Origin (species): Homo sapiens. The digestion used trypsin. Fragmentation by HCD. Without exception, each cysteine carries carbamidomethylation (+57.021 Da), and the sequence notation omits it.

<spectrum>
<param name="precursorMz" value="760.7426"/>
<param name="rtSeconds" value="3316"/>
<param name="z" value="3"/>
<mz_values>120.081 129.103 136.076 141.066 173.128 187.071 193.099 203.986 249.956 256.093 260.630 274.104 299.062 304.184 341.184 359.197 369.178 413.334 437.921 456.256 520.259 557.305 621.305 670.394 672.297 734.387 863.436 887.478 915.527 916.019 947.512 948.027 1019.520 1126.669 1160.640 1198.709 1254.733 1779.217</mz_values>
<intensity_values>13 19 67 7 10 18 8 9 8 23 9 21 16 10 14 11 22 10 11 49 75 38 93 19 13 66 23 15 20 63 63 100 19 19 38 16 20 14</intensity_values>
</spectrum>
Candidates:
#1 GESIPIRLFLAGYELTPTM[Oxidation]R	0.90
Elemental formula: C103H166N26O30S; Monoisotopic mass: 2279.1984 Da; Explained intensity: 61%; From protein: Vacuolar protein sorting-associated protein 26B (VPS26B, Q4G0F5); Position in protein: 241-260; Measured neutral mass: 2279.206 Da; Order not fixed by the main ion series: G1-E2, P5-L10, A11-G12, P17-R20
Peak annotations: [(621.31, "y5"), (520.26, "y4"), (136.08, "Y immonium"), (734.39, "y6"), (947.51, "y16^2"), (456.26, "y4-64"), (557.31, "y5-64"), (863.44, "y7"), (256.09, "b3-18"), (369.18, "b4-18"), (274.10, "b3"), (1254.73, "b12"), (1126.67, "b10"), (1019.52, "y9-64"), (670.39, "y6-64"), (187.07, "b2"), (120.08, "F immonium"), (260.63, "y4^2")]